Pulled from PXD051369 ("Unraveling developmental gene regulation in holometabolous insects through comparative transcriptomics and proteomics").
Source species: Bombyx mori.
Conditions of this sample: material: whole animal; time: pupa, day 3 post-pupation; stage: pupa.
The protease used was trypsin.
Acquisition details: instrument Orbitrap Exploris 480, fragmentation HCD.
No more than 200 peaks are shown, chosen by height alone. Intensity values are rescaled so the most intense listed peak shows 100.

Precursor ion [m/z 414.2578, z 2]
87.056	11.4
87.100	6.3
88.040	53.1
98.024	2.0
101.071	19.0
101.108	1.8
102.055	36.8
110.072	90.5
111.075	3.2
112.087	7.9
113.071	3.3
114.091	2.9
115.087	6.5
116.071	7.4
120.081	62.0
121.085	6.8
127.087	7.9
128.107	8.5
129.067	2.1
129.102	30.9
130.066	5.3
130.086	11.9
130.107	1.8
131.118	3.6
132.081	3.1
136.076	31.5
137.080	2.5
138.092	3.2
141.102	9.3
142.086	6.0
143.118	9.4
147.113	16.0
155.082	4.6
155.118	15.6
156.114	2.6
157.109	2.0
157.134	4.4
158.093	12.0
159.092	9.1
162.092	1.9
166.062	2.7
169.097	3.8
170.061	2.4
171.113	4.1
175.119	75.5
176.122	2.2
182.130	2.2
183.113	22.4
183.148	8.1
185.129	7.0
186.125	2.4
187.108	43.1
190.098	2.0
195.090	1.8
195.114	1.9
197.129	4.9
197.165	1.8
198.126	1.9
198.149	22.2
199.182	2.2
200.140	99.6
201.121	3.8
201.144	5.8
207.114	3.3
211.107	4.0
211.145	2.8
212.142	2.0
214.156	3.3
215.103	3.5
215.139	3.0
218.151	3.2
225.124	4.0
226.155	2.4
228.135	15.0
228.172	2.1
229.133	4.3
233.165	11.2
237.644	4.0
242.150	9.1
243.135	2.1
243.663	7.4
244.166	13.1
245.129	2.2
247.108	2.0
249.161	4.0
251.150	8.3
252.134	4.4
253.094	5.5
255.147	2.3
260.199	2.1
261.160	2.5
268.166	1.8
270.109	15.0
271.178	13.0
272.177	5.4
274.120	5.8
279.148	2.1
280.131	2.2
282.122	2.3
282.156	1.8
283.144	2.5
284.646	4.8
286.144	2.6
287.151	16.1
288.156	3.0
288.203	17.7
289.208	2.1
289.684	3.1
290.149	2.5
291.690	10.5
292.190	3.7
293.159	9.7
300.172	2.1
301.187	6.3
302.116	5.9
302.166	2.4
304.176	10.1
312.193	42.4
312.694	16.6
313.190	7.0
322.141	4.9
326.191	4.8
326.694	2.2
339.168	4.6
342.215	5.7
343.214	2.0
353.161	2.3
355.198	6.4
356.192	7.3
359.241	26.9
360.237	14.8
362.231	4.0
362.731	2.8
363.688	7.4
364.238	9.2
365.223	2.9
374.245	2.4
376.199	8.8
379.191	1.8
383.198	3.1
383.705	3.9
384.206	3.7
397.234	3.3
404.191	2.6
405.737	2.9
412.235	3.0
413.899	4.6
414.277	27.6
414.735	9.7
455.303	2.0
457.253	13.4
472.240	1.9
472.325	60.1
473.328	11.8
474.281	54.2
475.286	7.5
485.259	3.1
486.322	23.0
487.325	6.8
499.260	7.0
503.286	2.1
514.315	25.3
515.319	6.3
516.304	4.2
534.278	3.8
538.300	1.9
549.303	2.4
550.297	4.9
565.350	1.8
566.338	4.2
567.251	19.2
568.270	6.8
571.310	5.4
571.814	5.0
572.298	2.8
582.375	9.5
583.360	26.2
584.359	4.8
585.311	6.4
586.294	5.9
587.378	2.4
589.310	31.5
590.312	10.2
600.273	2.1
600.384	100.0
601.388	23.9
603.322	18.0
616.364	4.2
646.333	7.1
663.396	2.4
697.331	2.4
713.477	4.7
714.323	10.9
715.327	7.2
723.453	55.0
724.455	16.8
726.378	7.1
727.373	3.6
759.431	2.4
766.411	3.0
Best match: NLQLALR
Confidence in the match: 99%
Modified residues: none
Formula: C36H66N12O10
Calculated monoisotopic mass: 826.5025 Da
Bonds covered: 5 of 6
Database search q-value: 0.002
Annotated peaks:
mz,ion
87.056,a1+
101.071,Q immonium
112.087,R-NH3 immonium
157.109,y1-H2O+
158.093,y1-NH3+
175.119,y1+
176.122,y1+ isotope
200.140,a2+
201.144,a2+ isotope
211.107,b2-NH3+
228.135,b2+
271.178,y2-NH3+
288.203,y2+
289.208,y2+ isotope
313.190,int(QLA)
339.168,b3-NH3+
342.215,y3-NH3+
356.192,b3+
359.241,y3+
455.303,y4-NH3+
472.325,y4+
473.328,y4+ isotope
583.360,y5-NH3+
584.359,y5-NH3+ isotope
600.384,y5+
601.388,y5+ isotope